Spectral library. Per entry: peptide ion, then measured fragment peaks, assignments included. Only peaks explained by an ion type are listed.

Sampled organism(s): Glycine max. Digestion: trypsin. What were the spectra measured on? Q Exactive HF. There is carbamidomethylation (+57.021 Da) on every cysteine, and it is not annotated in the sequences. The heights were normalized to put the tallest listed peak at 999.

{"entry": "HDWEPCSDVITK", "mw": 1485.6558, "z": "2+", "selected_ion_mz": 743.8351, "peak_list": [[110.07, 999, "imm(H)"], [129.10, 429, "y(1)-H2O"], [130.09, 238, "y(1)-NH3"], [147.11, 406, "y(1)"], [215.14, 35, "int IT"], [230.15, 91, "y(2)-H2O"], [248.16, 351, "y(2)"], [253.09, 774, "b(2)"], [258.09, 80, "int PC"], [361.24, 121, "y(3)"], [421.16, 108, "b(3)-H2O"], [439.17, 162, "b(3)"], [460.15, 155, "int PCSD"], [460.31, 90, "y(4)"], [559.22, 146, "int PCSDV"], [568.21, 365, "b(4)"], [672.30, 77, "int PCSDVI"], [919.46, 292, "y(8)"], [1027.36, 186, "b(8)"], [1126.42, 143, "b(9)"]]}
Conf.: 99%

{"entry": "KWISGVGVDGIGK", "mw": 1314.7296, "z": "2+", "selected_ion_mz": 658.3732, "peak_list": [[101.11, 134, "a(1)"], [129.10, 999, "y(1)-H2O"], [130.09, 119, "y(1)-NH3"], [147.11, 155, "y(1)"], [159.09, 291, "imm(W)"], [186.12, 107, "y(2)-H2O"], [204.13, 479, "y(2)"], [228.13, 95, "int GIG"], [298.15, 297, "b(2)-NH3"], [374.24, 292, "y(4)"], [489.27, 137, "y(5)"], [645.36, 157, "y(7)"], [888.48, 506, "y(10)"], [1001.56, 198, "y(11)"], [1187.65, 112, "y(12)"]]}
Conf.: 99%